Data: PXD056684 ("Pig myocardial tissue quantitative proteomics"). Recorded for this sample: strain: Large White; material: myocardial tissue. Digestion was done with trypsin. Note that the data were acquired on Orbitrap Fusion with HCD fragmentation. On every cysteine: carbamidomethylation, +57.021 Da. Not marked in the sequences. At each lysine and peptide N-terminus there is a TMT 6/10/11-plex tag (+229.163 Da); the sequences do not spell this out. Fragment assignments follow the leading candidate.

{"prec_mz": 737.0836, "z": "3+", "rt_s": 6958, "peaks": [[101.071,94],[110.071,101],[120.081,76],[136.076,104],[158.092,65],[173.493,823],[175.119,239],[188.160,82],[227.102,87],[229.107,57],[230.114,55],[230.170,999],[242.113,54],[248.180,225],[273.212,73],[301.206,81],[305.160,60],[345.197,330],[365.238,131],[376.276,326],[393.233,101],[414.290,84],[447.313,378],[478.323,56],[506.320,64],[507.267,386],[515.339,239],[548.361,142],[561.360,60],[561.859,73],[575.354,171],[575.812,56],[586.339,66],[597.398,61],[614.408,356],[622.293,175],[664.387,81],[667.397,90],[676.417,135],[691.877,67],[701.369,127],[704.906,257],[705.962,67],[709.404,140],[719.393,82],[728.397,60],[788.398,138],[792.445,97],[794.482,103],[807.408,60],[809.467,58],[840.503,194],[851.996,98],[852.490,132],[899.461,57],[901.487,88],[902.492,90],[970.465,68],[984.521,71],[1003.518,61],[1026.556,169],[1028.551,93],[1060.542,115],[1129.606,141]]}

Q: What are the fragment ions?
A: 230.170 -> intact tag, 507.267 -> y4, 175.119 -> y1, 622.293 -> y5, 575.354 -> b6++, 709.404 -> y10++, 365.238 -> a1, 1060.542 -> y9, 136.076 -> immonium Y, 794.482 -> b10++, 393.233 -> b1, 851.996 -> b11++, 792.445 -> b5, 101.071 -> immonium Q, 664.387 -> b4, 120.081 -> immonium F, 158.092 -> y1-NH3, 506.320 -> b2, 305.160 -> y2-NH3, 478.323 -> a2

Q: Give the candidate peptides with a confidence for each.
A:
1. YLSAQKPLLDDGQFR | 0.99
Probable co-eluting peptide: DIQDSLTVSNEVQTAK [z=3] - 376.276 -> y1, 447.313 -> y2, 548.361 -> y3, 586.339 -> b3, 676.417 -> y4, 701.369 -> b4, 788.398 -> b5, 901.487 -> b6